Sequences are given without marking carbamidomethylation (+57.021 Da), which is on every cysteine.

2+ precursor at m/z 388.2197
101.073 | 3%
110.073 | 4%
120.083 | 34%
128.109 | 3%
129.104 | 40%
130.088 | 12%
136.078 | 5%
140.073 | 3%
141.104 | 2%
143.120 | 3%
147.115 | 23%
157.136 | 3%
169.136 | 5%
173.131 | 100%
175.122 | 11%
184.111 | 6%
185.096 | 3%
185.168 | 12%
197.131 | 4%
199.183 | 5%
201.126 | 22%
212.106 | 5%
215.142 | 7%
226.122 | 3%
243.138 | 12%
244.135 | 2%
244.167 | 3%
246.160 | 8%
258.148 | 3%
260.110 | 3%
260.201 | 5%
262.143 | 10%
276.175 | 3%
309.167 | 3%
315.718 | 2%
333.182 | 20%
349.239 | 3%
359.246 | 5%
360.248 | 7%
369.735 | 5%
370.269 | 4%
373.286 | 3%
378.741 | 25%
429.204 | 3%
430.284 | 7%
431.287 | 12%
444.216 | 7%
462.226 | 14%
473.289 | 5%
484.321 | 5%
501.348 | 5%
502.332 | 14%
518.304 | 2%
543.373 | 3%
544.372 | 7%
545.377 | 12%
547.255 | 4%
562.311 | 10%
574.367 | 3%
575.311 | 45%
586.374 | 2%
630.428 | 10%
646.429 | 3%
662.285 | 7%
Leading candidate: SLLEADK [very strong]
Mods: none
Molecular formula: C33H58N8O13
Calculated mass: 774.4123 Da
Precursor mass error: +16.1 ppm
Intensity explained: 51%
Bond coverage: 5 of 6
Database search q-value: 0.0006
Protein match: Phosphoglycerate kinase (pgk, A0A1D2KJJ8)
Annotated peaks:
173.13 → a2
575.31 → y5
129.10 → y1-H2O
147.12 → y1
201.13 → b2
333.18 → y3
462.23 → y4
243.14 → internal LE
130.09 → y1-NH3
262.14 → y2
444.22 → y4-H2O
215.14 → internal LE-CO
429.20 → internal LEAD
244.14 → y2-H2O

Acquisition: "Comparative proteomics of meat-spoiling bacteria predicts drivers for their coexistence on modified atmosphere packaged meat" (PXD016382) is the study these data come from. The sample: material: bacterial cells; medium: meat simulation medium; time: exponential growth phase. Proteins were subjected to digestion with trypsin. How were the spectra acquired? On Q Exactive HF-X, using HCD.